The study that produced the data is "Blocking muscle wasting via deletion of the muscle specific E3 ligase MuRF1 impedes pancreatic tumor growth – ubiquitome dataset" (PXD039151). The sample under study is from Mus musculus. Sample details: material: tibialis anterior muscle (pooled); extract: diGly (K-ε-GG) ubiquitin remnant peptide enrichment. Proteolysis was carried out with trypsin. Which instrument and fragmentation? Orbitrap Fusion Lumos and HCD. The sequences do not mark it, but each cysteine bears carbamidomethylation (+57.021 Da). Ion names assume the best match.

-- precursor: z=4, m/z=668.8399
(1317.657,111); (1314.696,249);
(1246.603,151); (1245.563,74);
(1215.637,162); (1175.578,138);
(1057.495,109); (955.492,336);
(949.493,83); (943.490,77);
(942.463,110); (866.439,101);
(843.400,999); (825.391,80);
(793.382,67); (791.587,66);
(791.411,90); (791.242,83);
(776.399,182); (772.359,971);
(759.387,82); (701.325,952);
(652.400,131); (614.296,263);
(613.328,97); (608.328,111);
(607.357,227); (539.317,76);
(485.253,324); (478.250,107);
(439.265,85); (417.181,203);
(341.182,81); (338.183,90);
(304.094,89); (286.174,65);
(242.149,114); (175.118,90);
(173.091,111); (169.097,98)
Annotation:
843.400: y7
772.359: y6
701.325: y5
485.253: y3
614.296: y4
1314.696: b13
417.181: int. IGMD
776.399: b8
1215.637: b12
652.400: int. PDKVVI
242.149: int. IQ
173.091: b2
608.328: b12²⁺
942.463: y8
1057.495: y9
613.328: b7
338.183: y2
175.118: y1
304.094: int. GMD
341.182: int. PDK
825.391: y7-H2O
539.317: int. PDKVV
1245.563: y11
286.174: b3
Assignment: TAIQAAGYPDKVVIGMDVAASEFYR
Assignment confidence: almost certain
Theoretical neutral mass: 2671.3316 Da
Backbone bonds with an ion: 16 of 24
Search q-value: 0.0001
Protein's organism: Mus musculus
Observed mass: 2671.330 Da
Residues whose order the peaks leave open: T1-A2, Q4-G7, P9-V12, G15-M16